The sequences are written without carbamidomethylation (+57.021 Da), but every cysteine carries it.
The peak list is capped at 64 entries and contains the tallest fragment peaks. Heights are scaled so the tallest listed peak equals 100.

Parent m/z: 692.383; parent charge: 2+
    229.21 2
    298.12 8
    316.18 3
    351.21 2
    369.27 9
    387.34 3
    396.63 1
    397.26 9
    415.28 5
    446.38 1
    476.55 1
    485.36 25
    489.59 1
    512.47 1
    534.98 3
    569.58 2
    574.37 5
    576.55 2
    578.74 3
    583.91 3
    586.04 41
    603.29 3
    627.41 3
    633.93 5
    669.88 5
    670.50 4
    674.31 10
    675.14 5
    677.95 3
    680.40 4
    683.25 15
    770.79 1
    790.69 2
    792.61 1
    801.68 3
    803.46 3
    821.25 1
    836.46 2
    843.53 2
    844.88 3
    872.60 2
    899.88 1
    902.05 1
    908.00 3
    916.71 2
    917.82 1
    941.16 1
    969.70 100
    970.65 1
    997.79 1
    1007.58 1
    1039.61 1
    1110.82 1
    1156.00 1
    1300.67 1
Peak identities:
574.37 y5
872.60 y8 +ANI
969.70 y9 +P
485.36 y9 2+
534.98 y10 2+ +V
229.21 b2 +LD
316.18 b3 +S
415.28 b4 +V
1039.61 b10
670.50 y6-NH3
298.12 b3-H2O
397.26 b4-H2O
680.40 b7-NH3
387.34 a4
683.25 precursor-H2O 2+
970.65 y9 M+1
Best match: LDSVPANIQTAVR 99%
Calculated mass: 1382.7518 Da | Explained intensity: 58% | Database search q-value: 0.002 | Protein match: Superoxide dismutase [Mn/Fe] 1 (sodA, P0A0J1) | Specificity: one end was not made by the enzyme | Order taken from the database: L1-D2, A6-I8, Q9-T10, A11-R13

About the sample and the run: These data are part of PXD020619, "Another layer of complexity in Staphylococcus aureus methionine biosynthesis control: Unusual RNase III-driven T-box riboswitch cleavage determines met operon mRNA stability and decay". Organism of origin: Staphylococcus aureus subsp. aureus str. Newman. The sample: strain: Newman; material: cells; medium: chemically defined medium without methionine; treatment: methionine addition after methionine deprivation; dose: 10 mM methionine. The protein sample was treated with trypsin for digestion. Fragment masses are of low resolution, good to about 0.5 m/z.